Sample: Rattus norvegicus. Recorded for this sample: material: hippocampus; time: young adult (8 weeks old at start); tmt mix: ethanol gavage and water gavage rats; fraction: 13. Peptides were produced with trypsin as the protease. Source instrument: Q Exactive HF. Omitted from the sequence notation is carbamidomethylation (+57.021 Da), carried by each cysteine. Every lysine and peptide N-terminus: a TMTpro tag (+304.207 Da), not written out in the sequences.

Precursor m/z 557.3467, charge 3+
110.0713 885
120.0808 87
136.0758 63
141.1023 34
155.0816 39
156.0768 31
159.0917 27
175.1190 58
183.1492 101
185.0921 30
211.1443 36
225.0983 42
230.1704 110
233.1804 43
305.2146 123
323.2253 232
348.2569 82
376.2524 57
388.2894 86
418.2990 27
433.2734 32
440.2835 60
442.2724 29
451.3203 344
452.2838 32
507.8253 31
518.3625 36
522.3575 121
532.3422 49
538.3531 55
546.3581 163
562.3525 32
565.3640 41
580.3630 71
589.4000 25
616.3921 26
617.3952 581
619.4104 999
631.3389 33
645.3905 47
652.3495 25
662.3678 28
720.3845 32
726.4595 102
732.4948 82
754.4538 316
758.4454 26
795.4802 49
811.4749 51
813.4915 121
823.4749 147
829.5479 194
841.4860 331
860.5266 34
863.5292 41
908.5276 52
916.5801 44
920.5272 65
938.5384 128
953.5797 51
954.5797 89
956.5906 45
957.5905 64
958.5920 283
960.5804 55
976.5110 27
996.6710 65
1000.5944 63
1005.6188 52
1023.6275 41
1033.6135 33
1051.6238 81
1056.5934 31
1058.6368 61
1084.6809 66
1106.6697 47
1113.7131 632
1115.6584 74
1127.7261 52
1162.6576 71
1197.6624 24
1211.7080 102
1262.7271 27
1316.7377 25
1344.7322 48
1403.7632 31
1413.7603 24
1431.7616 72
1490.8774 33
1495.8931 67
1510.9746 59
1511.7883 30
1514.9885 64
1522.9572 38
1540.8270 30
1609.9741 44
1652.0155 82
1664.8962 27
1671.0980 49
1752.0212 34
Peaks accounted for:
* 451.3203 = y1+
* 522.3575 = y2+
* 619.4104 = y3+
* 732.4948 = y4+
* 829.5479 = y5+
* 916.5801 = y6+
* 376.2524 = b1+
* 433.2734 = b2+
* 546.3581 = b3+
* 617.3952 = b4+
* 754.4538 = b5+
* 841.4860 = b6+
* 938.5384 = b7+
* 1051.6238 = b8+
* 1106.6697 = y8-H2O+
* 823.4749 = b6-H2O+
* 920.5272 = b7-H2O+
* 1033.6135 = b8-H2O+
* 348.2569 = a1+
* 518.3625 = a3+
* 589.4000 = a4+
* 726.4595 = a5+
* 813.4915 = a6+
* 1023.6275 = a8+
* 183.1492 = PL-CO internal
* 185.0921 = SP internal
* 211.1443 = PL internal
* 225.0983 = HS internal
* 110.0713 = immonium H
* 305.2146 = cleaved tag
Proposed sequence: AGLAHSPLPAK [99%]
Elemental formula: C64[13C]14H130N16[15N]4O19; Calculated monoisotopic mass: 1669.0172 Da; Share of listed intensity explained: 55%; Protein match: Matrix remodeling-associated protein 8 (Mxra8, A0A0G2KB26); Protein positions: 420-430; Precursor neutral mass: 1669.018 Da